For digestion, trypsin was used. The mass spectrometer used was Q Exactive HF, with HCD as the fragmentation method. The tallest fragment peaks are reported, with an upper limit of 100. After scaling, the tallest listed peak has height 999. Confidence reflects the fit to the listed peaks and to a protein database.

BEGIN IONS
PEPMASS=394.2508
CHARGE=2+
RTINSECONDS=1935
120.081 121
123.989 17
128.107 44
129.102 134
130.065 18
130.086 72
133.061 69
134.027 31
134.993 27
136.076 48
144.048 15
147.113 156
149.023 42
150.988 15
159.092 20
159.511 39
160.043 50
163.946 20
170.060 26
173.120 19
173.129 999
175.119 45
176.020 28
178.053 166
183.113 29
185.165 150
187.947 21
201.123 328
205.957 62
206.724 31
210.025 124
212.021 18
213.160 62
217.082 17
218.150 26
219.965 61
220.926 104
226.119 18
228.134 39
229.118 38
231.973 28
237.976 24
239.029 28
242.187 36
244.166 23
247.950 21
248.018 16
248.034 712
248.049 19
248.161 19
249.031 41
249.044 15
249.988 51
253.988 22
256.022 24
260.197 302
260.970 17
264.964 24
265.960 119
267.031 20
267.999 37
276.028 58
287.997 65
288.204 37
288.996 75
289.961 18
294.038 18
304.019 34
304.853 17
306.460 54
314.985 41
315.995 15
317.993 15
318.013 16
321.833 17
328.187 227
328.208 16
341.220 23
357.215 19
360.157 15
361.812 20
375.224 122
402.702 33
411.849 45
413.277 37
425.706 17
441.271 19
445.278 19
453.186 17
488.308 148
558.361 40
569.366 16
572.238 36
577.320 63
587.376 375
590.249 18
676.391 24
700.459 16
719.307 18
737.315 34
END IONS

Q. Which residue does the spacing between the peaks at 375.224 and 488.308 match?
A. With a residue mass of 113.084, leucine or isoleucine (L/I) matches the gap of 113.084.

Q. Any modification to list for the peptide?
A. No reportable modification.

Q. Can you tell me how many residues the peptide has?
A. 7 residues.

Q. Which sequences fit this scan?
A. SLVLDLK 0.99

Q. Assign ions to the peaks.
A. y1-H2O (129.102), y1-NH3 (130.086), y1 (147.113), a2 (173.129), b2-H2O (183.113), b2 (201.123), y2-H2O (242.187), y2 (260.197), VLD internal (328.187), y3-H2O (357.215), y3 (375.224), b4 (413.277), LVLD internal (441.271), y4 (488.308), y5-H2O (569.366), y5 (587.376), y6 (700.459)

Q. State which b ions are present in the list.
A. b2 and b4.

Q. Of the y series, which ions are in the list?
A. y1, y2, y3, y4, y5 and y6.